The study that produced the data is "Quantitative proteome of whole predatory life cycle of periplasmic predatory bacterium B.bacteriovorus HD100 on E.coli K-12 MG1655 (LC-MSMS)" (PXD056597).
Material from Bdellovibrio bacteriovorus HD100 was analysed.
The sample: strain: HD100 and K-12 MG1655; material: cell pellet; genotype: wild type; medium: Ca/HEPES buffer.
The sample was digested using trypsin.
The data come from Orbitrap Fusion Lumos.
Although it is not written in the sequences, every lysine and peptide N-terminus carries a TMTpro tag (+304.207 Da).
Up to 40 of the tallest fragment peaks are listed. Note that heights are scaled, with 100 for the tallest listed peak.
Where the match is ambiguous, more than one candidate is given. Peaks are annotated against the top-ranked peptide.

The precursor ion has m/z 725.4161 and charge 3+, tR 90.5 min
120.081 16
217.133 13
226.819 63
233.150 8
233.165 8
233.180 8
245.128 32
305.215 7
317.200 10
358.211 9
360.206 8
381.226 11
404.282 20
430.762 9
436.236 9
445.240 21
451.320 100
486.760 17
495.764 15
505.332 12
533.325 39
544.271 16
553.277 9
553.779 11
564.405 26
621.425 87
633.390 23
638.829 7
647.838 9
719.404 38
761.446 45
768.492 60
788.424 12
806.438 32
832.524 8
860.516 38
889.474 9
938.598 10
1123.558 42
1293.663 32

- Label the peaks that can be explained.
  * 120.081 = imm. F
* 305.215 = intact tag
* 404.282 = b1
* 451.320 = y1
* 505.332 = a2
* 533.325 = b2
* 564.405 = y2
* 621.425 = y3
* 719.404 = b3
* 768.492 = y4
* 788.424 = b4-H2O
* 806.438 = b4
* 889.474 = b5-H2O
* 938.598 = y6
* 1123.558 = b7
* 1293.663 = b9

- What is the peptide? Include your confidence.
  VEWSTTDLGIFGIK
Confidence in the match: near certain

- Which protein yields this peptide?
  Long-chain fatty-acid-CoA ligase (Bd3149, Q6MIK6), residues 70 to 83.

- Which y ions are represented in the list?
  y1, y2, y3, y4 and y6.

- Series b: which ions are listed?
  b1, b2, b3, b4, b7 and b9.